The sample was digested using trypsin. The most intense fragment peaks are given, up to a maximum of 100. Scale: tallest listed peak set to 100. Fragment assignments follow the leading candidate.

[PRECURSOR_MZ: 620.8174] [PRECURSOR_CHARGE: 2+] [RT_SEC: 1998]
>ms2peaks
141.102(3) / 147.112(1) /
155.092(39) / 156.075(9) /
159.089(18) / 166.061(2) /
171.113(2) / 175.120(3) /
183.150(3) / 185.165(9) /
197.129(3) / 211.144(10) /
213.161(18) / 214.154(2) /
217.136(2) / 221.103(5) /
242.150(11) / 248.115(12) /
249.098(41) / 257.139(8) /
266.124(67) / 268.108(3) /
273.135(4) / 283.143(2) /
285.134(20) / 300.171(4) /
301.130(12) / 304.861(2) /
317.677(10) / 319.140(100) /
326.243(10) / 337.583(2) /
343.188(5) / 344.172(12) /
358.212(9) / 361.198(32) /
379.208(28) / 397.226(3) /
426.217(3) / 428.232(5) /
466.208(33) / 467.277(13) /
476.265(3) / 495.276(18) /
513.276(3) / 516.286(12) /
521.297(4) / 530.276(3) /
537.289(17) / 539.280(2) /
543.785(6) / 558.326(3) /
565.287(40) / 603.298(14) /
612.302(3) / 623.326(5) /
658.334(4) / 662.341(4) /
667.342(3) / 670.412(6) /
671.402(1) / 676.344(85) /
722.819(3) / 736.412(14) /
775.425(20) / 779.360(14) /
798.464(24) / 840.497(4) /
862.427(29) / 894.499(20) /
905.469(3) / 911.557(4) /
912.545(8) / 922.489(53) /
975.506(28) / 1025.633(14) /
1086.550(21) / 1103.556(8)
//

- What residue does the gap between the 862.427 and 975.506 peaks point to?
  The gap is 113.079, which matches leucine or isoleucine (L/I), residue mass 113.084.

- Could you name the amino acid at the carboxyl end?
  It is tyrosine (Y).

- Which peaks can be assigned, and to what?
  319.140  y2 +HY
466.208  y3 +F
676.344  y5 +PL
862.427  y6 +W
975.506  y7 +L
1103.556  y8 +Q
266.124  b2 +HQ
379.208  b3 +L
565.287  b4 +W
662.341  b5 +P
775.425  b6 +L
922.489  b7 +F
530.276  b8 2+ +H
301.130  y2-H2O
1086.550  y8-NH3
248.115  b2-H2O
249.098  b2-NH3
361.198  b3-H2O
905.469  b7-NH3
537.289  a4
894.499  a7
612.302  p-NH3 2+
183.150  int PL-CO
211.144  int PL
214.154  int QL-CO
242.150  int QL
257.139  int FH-CO
285.134  int FH
300.171  int LW
358.212  int PLF
397.226  int LWP
428.232  int QLW
159.089  Imm-W

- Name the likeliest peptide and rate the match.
  HQLWPLFHY
Chance of being right: 99%

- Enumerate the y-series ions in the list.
  y2, y3, y5, y6, y7 and y8.

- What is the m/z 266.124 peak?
  Identity of m/z 266.124: b2 - the first 2 residues (HQ), charge 1+.

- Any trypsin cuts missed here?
  Count: 0.